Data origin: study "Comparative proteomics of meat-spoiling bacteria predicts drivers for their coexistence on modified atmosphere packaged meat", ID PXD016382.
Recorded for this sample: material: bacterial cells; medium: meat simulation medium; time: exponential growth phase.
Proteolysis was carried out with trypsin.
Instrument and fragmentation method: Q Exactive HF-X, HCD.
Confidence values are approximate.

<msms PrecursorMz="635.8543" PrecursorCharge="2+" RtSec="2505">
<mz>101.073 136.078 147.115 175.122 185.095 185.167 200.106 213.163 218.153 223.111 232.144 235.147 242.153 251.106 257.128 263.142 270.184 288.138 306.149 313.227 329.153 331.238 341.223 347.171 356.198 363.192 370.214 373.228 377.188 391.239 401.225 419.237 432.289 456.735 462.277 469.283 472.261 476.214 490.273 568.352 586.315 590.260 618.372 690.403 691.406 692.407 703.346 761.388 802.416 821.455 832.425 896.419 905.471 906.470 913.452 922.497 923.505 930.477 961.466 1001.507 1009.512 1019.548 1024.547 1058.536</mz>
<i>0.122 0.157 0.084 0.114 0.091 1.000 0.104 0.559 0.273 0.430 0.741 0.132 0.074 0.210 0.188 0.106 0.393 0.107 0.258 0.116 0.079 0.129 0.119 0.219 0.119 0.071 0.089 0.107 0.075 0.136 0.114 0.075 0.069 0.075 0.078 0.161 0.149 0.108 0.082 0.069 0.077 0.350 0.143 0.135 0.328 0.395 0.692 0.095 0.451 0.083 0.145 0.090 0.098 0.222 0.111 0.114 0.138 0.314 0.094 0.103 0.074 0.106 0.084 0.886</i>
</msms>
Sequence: VLGAQVLNEN(+0.98)GR
Match confidence: 0.90
Modified residues: deamidation on N10 | Theoretical neutral mass: 1269.6677 Da | Matched intensity: 58% | Backbone bonds with an ion: 11 of 11 | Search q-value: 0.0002 | Residues whose order the peaks leave open: none
Interpreted peaks: 175.122 is y1 +R, 232.144 is y2 +G, 347.171 is y3 +N(+0.98), 476.214 is y4 +E, 590.260 is y5 +N, 703.346 is y6 +L, 802.416 is y7 +V, 930.477 is y8 +Q, 1001.507 is y9 +A, 1058.536 is y10 +G, 586.315 is y11²⁺ +L, 213.163 is b2 +VL, 270.184 is b3 +G, 341.223 is b4 +A, 469.283 is b5 +Q, 568.352 is b6 +V, 913.452 is y8-NH3, 456.735 is y8-H2O²⁺, 185.167 is a2, 313.227 is a4, 200.106 is AQ internal, 242.153 is LGA internal, 257.128 is GAQ internal, 356.198 is GAQV internal, 370.214 is LGAQ internal, 101.073 is Q immonium